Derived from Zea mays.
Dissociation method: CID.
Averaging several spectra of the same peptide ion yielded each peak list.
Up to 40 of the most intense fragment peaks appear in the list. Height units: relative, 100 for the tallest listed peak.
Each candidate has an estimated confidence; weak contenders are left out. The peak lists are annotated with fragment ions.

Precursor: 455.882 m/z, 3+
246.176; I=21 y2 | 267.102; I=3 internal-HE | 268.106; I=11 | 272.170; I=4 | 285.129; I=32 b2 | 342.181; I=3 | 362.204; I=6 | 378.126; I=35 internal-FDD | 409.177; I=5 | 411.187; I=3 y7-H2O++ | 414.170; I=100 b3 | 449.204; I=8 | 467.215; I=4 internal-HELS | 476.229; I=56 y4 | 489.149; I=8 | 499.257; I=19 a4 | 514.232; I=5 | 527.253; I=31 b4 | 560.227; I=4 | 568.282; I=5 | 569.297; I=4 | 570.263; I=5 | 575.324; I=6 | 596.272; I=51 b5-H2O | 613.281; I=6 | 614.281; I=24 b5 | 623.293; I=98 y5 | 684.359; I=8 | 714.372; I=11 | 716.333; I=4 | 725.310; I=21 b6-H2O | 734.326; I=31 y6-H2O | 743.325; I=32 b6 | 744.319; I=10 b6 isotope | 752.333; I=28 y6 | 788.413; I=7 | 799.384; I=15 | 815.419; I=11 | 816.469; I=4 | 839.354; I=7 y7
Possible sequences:
#1 FHELSEFDDVK | very high, 99%
Molecular formula: C62H88N14O21; Calculated mass: 1364.6248 Da; Residues the ladder does not order: F1-H2, V10-K11